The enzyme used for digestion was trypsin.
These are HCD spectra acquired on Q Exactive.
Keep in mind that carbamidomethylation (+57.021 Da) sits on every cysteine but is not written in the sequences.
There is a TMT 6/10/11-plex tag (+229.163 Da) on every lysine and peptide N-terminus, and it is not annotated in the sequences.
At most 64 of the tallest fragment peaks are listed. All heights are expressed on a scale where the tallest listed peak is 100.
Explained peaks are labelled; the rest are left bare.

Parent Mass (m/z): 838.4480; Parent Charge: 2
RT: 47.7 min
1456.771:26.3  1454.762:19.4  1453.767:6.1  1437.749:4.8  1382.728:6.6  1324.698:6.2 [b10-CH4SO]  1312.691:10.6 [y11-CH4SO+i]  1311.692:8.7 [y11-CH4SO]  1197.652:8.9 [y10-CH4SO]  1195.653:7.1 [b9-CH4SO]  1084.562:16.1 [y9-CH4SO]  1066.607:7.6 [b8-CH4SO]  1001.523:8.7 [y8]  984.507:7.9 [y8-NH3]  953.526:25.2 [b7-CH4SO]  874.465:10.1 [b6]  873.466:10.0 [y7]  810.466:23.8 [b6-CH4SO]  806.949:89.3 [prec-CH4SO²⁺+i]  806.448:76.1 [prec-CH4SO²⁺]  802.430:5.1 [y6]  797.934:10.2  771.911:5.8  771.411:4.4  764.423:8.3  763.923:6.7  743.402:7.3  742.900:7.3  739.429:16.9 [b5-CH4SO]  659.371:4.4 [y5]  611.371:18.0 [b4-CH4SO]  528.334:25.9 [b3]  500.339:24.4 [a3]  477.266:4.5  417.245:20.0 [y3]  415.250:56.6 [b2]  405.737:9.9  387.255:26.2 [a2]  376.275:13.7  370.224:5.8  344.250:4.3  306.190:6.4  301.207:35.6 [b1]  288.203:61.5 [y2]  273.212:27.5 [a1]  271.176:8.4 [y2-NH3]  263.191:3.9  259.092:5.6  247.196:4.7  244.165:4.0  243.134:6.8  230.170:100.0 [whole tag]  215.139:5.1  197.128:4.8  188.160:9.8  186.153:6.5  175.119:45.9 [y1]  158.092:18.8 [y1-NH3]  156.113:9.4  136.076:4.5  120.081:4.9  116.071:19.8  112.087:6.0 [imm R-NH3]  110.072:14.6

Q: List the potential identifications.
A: ANLM(ox)QAE(me)IEELR (confidence 0.85)

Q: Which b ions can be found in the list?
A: b1, b2, b3 and b6.

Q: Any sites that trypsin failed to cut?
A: None.

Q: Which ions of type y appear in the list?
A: y1, y2, y3, y5, y6, y7 and y8.